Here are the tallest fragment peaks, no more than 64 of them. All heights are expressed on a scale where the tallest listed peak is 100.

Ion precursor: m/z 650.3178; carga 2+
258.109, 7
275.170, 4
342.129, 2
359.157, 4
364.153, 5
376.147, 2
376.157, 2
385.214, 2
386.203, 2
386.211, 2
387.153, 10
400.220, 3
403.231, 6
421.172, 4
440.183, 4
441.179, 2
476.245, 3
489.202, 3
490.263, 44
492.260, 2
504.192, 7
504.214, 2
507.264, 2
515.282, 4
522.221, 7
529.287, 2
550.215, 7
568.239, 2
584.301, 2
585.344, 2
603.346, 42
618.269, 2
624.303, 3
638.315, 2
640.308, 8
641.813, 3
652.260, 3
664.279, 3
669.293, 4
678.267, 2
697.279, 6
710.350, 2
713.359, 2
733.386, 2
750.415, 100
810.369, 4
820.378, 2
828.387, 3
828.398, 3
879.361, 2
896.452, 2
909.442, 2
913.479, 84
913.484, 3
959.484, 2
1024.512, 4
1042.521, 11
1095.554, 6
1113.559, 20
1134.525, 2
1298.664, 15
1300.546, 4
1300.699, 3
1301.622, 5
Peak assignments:
| m/z | ion |
|---|---|
| 750.415 | y7 |
| 913.479 | y8 |
| 490.263 | y5 |
| 603.346 | y6 |
| 1113.559 | y10 |
| 1042.521 | y9 |
| 387.153 | b4 |
| 550.215 | b5 |
| 522.221 | a5 |
| 258.109 | b3 |
| 697.279 | b6 |
| 1095.554 | y10-H2O |
| 403.231 | y4 |
| 364.153 | internal-AEY |
| 669.293 | a6 |
| 1024.512 | y9-H2O |
| 810.369 | b7 |
| 275.170 | y3 |
| 440.183 | internal-EYF |
| 359.157 | a4 |
| 400.220 | internal-LSQA |
| 386.203 | y4-NH3 |
| 733.386 | y7-NH3 |
| 896.452 | y8-NH3 |
Sequences that fit:
- GEAEYFLSQAGK - 50%
- GEAEYFISQAGK - 50%
Mass alone cannot separate the I and L versions.
Measured neutral mass: 1298.621 Da

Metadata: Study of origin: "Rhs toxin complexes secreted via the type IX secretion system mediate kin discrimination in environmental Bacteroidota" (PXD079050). The sample was taken from Chryseobacterium nematophagum. The sample: material: culture supernatant (secreted proteins); time: overnight culture; extract: TCA precipitation. Enzymatic digestion was performed using trypsin. Instrument for these spectra: timsTOF HT.